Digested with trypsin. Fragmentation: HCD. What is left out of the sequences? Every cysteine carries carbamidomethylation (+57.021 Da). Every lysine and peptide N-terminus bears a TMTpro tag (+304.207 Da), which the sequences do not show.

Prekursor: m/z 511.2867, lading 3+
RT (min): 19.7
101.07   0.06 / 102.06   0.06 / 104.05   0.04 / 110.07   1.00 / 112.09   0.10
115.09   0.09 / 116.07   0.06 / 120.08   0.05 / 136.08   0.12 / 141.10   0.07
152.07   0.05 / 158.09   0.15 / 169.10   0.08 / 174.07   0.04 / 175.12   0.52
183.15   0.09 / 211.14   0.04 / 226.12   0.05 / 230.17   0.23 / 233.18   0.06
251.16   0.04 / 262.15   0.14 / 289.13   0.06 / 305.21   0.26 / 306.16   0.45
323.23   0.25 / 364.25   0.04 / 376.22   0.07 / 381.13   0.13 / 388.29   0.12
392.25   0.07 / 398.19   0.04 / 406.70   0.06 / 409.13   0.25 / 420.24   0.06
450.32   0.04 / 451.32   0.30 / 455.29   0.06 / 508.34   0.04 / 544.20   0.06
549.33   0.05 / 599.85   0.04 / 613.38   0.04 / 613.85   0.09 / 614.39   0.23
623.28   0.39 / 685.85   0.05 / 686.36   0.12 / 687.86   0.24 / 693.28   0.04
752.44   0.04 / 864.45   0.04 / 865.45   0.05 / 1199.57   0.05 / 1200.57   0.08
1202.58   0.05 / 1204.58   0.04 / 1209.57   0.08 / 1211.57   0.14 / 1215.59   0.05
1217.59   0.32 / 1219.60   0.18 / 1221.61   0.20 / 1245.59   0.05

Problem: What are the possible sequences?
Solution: GKDSTEMR (prob. 95%)

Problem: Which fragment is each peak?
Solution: {"E immonium": 102.06, "M immonium": 104.05, "R-NH3 immonium": 112.09, "y1-NH3+": 158.09, "y1+": 175.12, "y2-NH3+": 289.13, "intact tag": 305.21, "y2+": 306.16, "b3++": 455.29, "b5++": 549.33, "b6++": 613.85, "y5+": 623.28}

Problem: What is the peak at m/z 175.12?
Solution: The peak at m/z 175.12 is assigned to y1+, which represents the last residue (R), charge 1+.